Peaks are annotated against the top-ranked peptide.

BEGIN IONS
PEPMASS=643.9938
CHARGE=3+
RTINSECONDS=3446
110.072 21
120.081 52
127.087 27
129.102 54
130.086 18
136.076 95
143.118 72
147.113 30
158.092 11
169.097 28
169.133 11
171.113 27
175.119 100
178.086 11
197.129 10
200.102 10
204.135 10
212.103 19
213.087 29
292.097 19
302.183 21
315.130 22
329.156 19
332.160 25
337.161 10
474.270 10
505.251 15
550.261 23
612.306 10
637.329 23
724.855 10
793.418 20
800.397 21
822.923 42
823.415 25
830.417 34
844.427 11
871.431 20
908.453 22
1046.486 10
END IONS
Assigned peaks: 175.119 = y1+ +R | 550.261 = y4+ +PYD | 724.855 = y12++ | 822.923 = y14++ +PV | 171.113 = b2+ +GL | 158.092 = y1-NH3+ | 871.431 = y15-H2O++ | 143.118 = a2+ | 136.076 = Imm-Y
Hits:
- GLDPVADRDIINTPYDR: high, 90%
Modified residues: none; Formula: C83H132N24O29; Monoisotopic mass: 1928.9592 Da; Precursor error: +0.2 ppm; Share of listed intensity explained: 38%; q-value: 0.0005; Protein: Uncharacterized protein (PHATRDRAFT_45590, B7FY70); Residues: 580-596; Neutral mass: 1928.960 Da

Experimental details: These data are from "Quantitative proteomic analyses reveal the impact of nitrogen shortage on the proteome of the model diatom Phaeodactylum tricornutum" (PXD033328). Biological source: Phaeodactylum tricornutum. 20 µg protein stacked in NuPAGE gel, in-gel trypsin digestion, tip-based strong cation exchange into 4 fractions, C18 desalting; nanoLC (Reprosil C18, 140 min gradient) on Q Exactive HF, data-dependent MS/MS. Experimental condition: strain: Pt1 CCMP2561; material: cells; time: 7 days. Enzyme: trypsin. Spectra from Q Exactive HF, fragmentation method HCD.